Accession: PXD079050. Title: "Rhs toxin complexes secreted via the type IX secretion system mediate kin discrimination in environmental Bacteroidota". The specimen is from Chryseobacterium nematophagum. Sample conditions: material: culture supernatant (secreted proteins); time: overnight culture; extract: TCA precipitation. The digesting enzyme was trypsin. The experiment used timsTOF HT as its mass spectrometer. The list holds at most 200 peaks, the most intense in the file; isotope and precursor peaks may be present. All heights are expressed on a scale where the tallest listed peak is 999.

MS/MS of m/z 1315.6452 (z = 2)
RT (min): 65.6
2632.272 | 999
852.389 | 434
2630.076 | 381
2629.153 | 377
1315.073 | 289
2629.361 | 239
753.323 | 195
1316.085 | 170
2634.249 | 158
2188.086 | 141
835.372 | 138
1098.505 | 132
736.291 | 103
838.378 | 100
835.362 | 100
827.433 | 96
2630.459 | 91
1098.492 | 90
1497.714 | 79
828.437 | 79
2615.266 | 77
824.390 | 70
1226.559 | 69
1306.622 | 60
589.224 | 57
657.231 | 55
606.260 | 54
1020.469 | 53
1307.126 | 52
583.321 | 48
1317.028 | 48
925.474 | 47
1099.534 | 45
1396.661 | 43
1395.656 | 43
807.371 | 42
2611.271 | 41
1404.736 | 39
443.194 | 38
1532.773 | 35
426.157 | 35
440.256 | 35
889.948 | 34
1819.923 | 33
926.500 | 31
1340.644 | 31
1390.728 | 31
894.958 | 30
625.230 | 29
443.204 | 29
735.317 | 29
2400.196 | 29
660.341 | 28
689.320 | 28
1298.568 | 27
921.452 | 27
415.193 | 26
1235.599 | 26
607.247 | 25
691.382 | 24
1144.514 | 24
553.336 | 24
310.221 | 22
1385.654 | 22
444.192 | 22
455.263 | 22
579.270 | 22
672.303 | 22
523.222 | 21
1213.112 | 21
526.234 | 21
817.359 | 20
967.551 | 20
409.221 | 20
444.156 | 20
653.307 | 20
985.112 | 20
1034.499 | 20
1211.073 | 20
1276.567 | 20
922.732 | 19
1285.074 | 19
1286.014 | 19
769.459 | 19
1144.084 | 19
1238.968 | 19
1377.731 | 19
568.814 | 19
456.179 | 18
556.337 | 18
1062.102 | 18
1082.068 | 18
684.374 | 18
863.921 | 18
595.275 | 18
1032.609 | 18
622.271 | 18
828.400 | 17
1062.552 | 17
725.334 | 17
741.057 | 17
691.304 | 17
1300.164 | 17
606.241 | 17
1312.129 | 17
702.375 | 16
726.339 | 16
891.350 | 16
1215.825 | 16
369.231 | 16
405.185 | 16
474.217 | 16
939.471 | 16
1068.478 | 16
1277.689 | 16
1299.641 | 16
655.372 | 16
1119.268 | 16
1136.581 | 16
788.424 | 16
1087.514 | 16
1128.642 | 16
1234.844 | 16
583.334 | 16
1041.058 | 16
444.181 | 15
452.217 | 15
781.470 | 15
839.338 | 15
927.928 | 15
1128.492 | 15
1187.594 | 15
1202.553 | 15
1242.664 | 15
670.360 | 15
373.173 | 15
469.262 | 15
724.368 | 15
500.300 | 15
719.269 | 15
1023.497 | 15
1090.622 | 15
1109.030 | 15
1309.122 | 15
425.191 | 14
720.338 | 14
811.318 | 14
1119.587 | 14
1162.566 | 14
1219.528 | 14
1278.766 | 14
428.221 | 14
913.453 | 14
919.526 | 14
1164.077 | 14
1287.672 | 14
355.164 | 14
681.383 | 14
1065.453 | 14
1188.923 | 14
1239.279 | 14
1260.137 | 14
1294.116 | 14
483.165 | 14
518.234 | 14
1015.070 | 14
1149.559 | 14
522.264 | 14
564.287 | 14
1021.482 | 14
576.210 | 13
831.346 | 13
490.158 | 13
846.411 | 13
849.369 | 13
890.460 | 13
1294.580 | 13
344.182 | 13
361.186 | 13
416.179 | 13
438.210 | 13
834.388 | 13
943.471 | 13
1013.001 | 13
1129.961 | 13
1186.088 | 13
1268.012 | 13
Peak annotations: y3 = 409.221, y6 = 838.378, y8 = 1098.505, y10 = 1226.559, y12 = 1396.661, y13 = 1497.714, y16^2 = 889.948, y17^2 = 939.471, y19 = 2188.086, y20^2 = 1144.084, b5 = 443.194, b6 = 606.260, b7 = 753.323, b8 = 852.389, b10 = 1020.469, b14 = 1404.736, b16 = 1532.773, y21-17^2 = 1164.077, b5-17 = 426.157, b6-17 = 589.224, b7-18 = 735.317, b7-17 = 736.291, b8-18 = 834.388, b8-17 = 835.362, a5 = 415.193, a8 = 824.390, p-18^2 = 1306.622, internal-PALTGL = 553.336, p-18^2 iso1 = 1307.126
Proposed peptide: DNGGVYFVPALTGLGAPYWDQYAR, 99%
Formula: C123H172N30O35
Theoretical neutral mass: 2629.2601 Da
Error: +6.0 ppm
Explained intensity: 26%
Cleavages seen: 12 of 23
Order taken from the database: D1-G4, P9-A10, G13-L14, G15-A16, P17-Y18, W19-Q21, Y22-R24